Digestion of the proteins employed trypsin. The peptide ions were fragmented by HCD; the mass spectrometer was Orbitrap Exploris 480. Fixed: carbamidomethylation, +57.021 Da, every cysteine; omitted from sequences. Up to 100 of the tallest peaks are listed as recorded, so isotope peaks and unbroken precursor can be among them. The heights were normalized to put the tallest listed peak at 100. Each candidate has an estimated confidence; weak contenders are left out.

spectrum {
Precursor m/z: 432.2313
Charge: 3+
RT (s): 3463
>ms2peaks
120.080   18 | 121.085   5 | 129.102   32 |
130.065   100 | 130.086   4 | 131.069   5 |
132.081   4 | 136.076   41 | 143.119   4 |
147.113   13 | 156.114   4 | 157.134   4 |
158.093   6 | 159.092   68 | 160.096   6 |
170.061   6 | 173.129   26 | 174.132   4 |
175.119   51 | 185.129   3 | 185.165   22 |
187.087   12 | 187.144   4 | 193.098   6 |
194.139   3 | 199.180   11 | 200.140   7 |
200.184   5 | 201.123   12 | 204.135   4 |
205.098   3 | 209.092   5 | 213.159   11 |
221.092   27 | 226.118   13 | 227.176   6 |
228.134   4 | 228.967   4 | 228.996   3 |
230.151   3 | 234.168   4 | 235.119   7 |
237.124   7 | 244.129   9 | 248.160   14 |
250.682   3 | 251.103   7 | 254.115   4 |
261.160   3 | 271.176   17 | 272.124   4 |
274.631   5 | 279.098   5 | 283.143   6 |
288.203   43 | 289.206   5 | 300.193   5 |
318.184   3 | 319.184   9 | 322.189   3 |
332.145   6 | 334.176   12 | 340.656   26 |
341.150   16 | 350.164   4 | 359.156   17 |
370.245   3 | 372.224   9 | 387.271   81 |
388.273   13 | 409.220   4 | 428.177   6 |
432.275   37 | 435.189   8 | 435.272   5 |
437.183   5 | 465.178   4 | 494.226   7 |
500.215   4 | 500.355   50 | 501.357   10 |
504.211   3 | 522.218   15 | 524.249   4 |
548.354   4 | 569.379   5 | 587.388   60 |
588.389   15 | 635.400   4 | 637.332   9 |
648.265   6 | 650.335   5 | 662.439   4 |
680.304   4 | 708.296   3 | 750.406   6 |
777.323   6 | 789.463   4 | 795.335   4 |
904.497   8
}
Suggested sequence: DKDYWSLVIR
Posterior probability: 0.99
Alternatives: none in contention
Molecular formula: C60H91N15O17
Theoretical neutral mass: 1293.6717 Da
Precursor error: +0.3 ppm
Cleavages seen: 8 of 9
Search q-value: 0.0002
Measured neutral mass: 1293.672 Da
Order not fixed by the main ion series: D1-K2
Peak identities: y3 387.271, immonium W 159.092, y5 587.388, y1 175.119, y4 500.355, y2 288.203, immonium Y 136.076, int. SL-CO 173.129, int. LV-CO 185.165, y2-NH3 271.176, b3 359.156, y5 13C 588.389, b4 522.218, y3 13C 388.273, b2-H2O 226.118, int. SL 201.123, int. LV 213.159, y4 13C 501.357, b2 244.129, int. DY-CO 251.103, a4 494.226, y1-NH3 158.093, b6-H2O 777.323, immonium W 13C 160.096, int. SLV 300.193, y5-H2O 569.379, int. DY 279.098, y2 13C 289.206, int. YWS 437.183, b6 795.335, int. SL-CO 13C 174.132, int. DYW 465.178, a5 680.304, b5 708.296, y3-NH3 370.245, y4++ 250.682, y3++ 194.139, b4-H2O 504.211